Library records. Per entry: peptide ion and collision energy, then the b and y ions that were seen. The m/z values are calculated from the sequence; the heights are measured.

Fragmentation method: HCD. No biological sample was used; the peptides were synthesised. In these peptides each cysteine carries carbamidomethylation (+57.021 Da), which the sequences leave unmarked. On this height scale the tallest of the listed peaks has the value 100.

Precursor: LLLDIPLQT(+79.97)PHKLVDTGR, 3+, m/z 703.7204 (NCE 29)
* [227.18,32] "b2"
* [333.19,9] "y3"
* [340.26,5] "b3"
* [448.22,2] "y4"
* [455.29,24] "b4"
* [511.79,2] "y9²⁺"
* [547.28,2] "y5"
* [568.37,4] "b5"
* [660.37,4] "y6"
* [771.40,100] "y13²⁺"
* [788.46,2] "y7"
* [827.94,18] "y14²⁺"
* [885.45,26] "y15²⁺"
* [941.99,35] "y16²⁺"
* [998.53,3] "y17²⁺"
* [1022.57,8] "y9"

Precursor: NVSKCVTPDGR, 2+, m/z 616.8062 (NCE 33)
* [175.12,7] "y1"
* [214.12,35] "b2"
* [232.14,81] "y2"
* [301.15,11] "b3"
* [347.17,11] "y3"
* [429.25,3] "b4"
* [444.22,42] "y4"
* [466.73,18] "y8²⁺"
* [501.24,7] "b9²⁺"
* [510.25,50] "y9²⁺"
* [545.27,31] "y5"
* [559.78,10] "y10²⁺"
* [589.28,10] "b5"
* [644.34,38] "y6"
* [688.34,8] "b6"
* [789.39,8] "b7"
* [804.37,100] "y7"
* [932.46,23] "y8"
* [1001.47,12] "b9"
* [1019.49,69] "y9"

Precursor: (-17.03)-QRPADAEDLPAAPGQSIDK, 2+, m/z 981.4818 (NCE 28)
* [147.11,13] "y1"
* [262.14,16] "y2"
* [268.14,14] "b2"
* [375.22,7] "y3"
* [436.23,2] "b4"
* [462.26,16] "y4"
* [538.75,1] "b10²⁺"
* [551.26,37] "b5"
* [574.27,2] "b11²⁺"
* [590.31,2] "y5"
* [622.29,2] "b6"
* [647.34,4] "y6"
* [744.39,100] "y7"
* [751.34,7] "b7"
* [794.37,3] "b16²⁺"
* [815.43,20] "y8"
* [866.36,61] "b8"
* [886.46,4] "y9"
* [979.45,48] "b9"
* [983.52,44] "y10"
* [1076.50,2] "b10"
* [1096.60,28] "y11"
* [1147.54,22] "b11"
* [1211.63,3] "y12"
* [1218.57,86] "b12"
* [1315.63,2] "b13"
* [1340.67,2] "y13"
* [1372.65,3] "b14"
* [1411.71,14] "y14"
* [1500.71,5] "b15"
* [1587.74,2] "b16"
* [1694.82,3] "y17"
* [1700.82,3] "b17"
* [1815.85,6] "b18"

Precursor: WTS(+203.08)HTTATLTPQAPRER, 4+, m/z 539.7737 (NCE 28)
* [175.12,15] "y1"
* [288.13,14] "b2"
* [427.24,50] "y7²⁺"
* [477.76,27] "y8²⁺"
* [526.95,41] "y14³⁺"
* [534.30,26] "y9²⁺"
* [557.32,4] "y4"
* [584.83,28] "y10²⁺"
* [620.34,39] "y11²⁺"
* [670.87,93] "y12²⁺"
* [700.84,3] "b11²⁺"
* [721.39,100] "y13²⁺"
* [789.92,29] "y14²⁺"
* [853.46,11] "y7"

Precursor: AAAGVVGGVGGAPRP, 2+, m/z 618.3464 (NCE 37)
* [143.08,20] "b2"
* [214.12,11] "b3"
* [271.14,46] "b4"
* [272.17,2] "y2"
* [369.22,11] "y3"
* [370.21,27] "b5"
* [440.26,3] "y4"
* [469.28,2] "b6"
* [497.28,7] "y5"
* [554.30,31] "y6"
* [583.32,1] "b8"
* [653.37,8] "y7"
* [710.39,22] "y8"
* [767.42,100] "y9"
* [866.48,87] "y10"
* [965.55,7] "y11"
* [1022.57,12] "y12"
* [1093.61,5] "y13"

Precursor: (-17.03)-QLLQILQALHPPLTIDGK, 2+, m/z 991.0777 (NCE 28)
* [147.11,3] "y1"
* [204.13,35] "y2"
* [319.16,20] "y3"
* [338.21,13] "b3"
* [432.25,7] "y4"
* [466.27,51] "b4"
* [533.29,10] "y5"
* [579.35,52] "b5"
* [645.36,3] "y12²⁺"
* [646.38,1] "y6"
* [692.43,23] "b6"
* [701.91,10] "y13²⁺"
* [743.43,6] "y7"
* [758.45,9] "y14²⁺"
* [820.49,5] "b7"
* [822.48,12] "y15²⁺"
* [840.48,100] "y8"
* [879.02,4] "y16²⁺"
* [891.53,33] "b8"
* [977.54,29] "y9"
* [1004.61,5] "b9"
* [1090.63,10] "y10"
* [1141.67,32] "b10"
* [1161.66,16] "y11"
* [1238.73,1] "b11"
* [1289.72,11] "y12"
* [1402.81,14] "y13"
* [1448.86,3] "b13"
* [1515.89,4] "y14"
* [1549.91,2] "b14"
* [1662.99,4] "b15"
* [1778.02,8] "b16"

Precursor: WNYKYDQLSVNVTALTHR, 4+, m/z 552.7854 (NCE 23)
* [175.12,8] "y1"
* [263.66,5] "y4²⁺"
* [299.18,15] "y5²⁺"
* [301.13,27] "b2"
* [312.18,15] "y2"
* [349.70,32] "y6²⁺"
* [399.24,8] "y7²⁺"
* [404.23,10] "y11³⁺"
* [413.23,45] "y3"
* [435.69,5] "b6²⁺"
* [456.26,38] "y8²⁺"
* [499.72,15] "b7²⁺"
* [505.79,22] "y9²⁺"
* [526.31,50] "y4"
* [556.26,22] "b8²⁺"
* [582.32,12] "y15³⁺"
* [597.35,88] "y5"
* [599.78,12] "b9²⁺"
* [605.85,48] "y11²⁺"
* [636.67,88] "y16³⁺"
* [649.31,10] "b10²⁺"
* [669.88,18] "y12²⁺"
* [674.68,100] "y17³⁺"
* [698.39,62] "y6"
* [706.34,35] "b11²⁺"
* [727.39,12] "y13²⁺"
* [755.87,10] "b12²⁺"
* [797.46,5] "y7"
* [808.92,15] "y14²⁺"
* [870.38,5] "b6"
* [911.51,10] "y8"
* [998.44,18] "b7"
* [1111.52,5] "b8"

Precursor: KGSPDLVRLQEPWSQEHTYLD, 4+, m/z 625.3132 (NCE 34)
* [134.04,100] "y1"
* [137.08,2] "b3²⁺"
* [186.12,8] "b2"
* [247.13,22] "y2"
* [273.16,13] "b3"
* [427.25,3] "b8²⁺"
* [483.79,3] "b9²⁺"
* [485.24,10] "b5"
* [502.94,2] "b13³⁺"
* [547.82,17] "b10²⁺"
* [612.34,67] "b11²⁺"
* [660.87,27] "b12²⁺"
* [663.34,37] "b17³⁺"
* [697.02,35] "b18³⁺"
* [751.37,8] "b19³⁺"
* [753.91,7] "b13²⁺"
* [789.07,3] "b20³⁺"
* [797.42,6] "b14²⁺"
* [861.45,6] "b15²⁺"
* [925.97,25] "b16²⁺"
* [992.43,7] "y8"

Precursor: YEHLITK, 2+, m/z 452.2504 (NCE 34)
* [147.11,65] "y1"
* [248.16,63] "y2"
* [293.11,15] "b2"
* [306.20,52] "y5²⁺"
* [361.24,46] "y3"
* [370.72,7] "y6²⁺"
* [430.17,100] "b3"
* [474.33,41] "y4"
* [543.26,48] "b4"
* [611.39,65] "y5"
* [656.34,15] "b5"
* [740.43,28] "y6"
* [757.39,4] "b6"

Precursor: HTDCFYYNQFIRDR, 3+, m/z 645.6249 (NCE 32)
* [175.12,50] "y1"
* [239.11,30] "b2"
* [280.17,2] "y4²⁺"
* [290.15,5] "y2"
* [354.14,4] "b3"
* [417.73,2] "y6²⁺"
* [474.75,5] "y7²⁺"
* [514.17,4] "b4"
* [556.29,8] "y8²⁺"
* [637.82,13] "y9²⁺"
* [661.24,7] "b5"
* [711.35,12] "y10²⁺"
* [791.37,63] "y11²⁺"
* [824.30,8] "b6"
* [834.46,2] "y6"
* [848.88,71] "y12²⁺"
* [880.88,9] "b13²⁺"
* [899.40,100] "y13²⁺"

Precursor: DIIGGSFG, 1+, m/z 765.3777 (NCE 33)
* [223.11,62] "y2"
* [229.12,100] "b2"
* [310.14,10] "y3"
* [342.20,24] "b3"
* [399.22,7] "b4"
* [424.18,18] "y5"
* [456.25,12] "b5"
* [537.27,20] "y6"
* [543.28,9] "b6"

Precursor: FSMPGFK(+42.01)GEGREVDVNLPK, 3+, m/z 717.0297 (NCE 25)
* [235.11,11] "b2"
* [244.17,6] "y2"
* [366.15,1] "b3"
* [563.81,1] "y10²⁺"
* [570.36,4] "y5"
* [656.85,4] "y12²⁺"
* [741.90,4] "y13²⁺"
* [815.43,3] "y14²⁺"
* [843.94,10] "y15²⁺"
* [892.47,100] "y16²⁺"
* [957.99,12] "y17²⁺"
* [1001.51,9] "y18²⁺"
* [1001.99,9] "b18²⁺"

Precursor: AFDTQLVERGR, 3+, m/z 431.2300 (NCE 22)
* [219.11,7] "b2"
* [334.14,2] "b3"
* [365.22,1] "y6²⁺"
* [429.25,2] "y7²⁺"
* [479.78,16] "y8²⁺"
* [537.29,100] "y9²⁺"
* [610.82,15] "y10²⁺"